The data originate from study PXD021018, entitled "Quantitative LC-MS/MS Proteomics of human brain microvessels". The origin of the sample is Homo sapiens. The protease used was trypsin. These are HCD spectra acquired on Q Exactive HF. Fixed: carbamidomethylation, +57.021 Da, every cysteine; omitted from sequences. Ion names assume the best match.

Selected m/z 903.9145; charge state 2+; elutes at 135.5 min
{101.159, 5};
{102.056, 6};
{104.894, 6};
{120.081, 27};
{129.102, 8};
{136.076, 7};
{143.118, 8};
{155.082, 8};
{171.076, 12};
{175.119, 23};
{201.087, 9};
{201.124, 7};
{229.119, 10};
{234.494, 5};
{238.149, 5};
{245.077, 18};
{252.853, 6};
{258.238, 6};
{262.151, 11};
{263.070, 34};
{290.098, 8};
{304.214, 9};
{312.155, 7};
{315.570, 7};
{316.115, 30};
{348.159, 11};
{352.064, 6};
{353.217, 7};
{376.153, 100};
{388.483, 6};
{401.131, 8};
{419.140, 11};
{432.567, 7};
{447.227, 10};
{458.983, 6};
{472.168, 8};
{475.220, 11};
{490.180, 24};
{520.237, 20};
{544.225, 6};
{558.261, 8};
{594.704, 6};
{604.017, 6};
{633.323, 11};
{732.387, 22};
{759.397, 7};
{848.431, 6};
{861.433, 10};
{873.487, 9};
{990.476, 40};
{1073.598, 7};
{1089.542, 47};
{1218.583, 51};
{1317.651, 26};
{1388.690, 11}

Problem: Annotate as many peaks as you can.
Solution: y1 175.119; y2 262.151; y4 520.237; y5 633.323; y6 732.387; y7 861.433; y8 990.476; y9 1089.542; y10 1218.583; y11 1317.651; y12 1388.690; b3 290.098; b4 419.140; b5 490.180; b4-H2O 401.131; b5-H2O 472.168; internal EA 201.087; internal VE-CO 201.124; internal VE 229.119; internal DE 245.077; internal DEA 316.115; imm E 102.056

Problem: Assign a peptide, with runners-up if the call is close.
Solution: SSDEAVEVEEVIEESR
Estimated probability: 99%

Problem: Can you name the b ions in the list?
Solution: b3, b4 and b5.

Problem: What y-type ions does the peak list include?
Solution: y1, y2, y4, y5, y6, y7, y8, y9, y10, y11 and y12.

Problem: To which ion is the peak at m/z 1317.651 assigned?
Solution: You are looking at y11 at m/z 1317.651, which corresponds to the last 11 residues (VEVEEVIEESR), charge 1+.

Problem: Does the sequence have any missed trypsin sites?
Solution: Missed cleavages: none.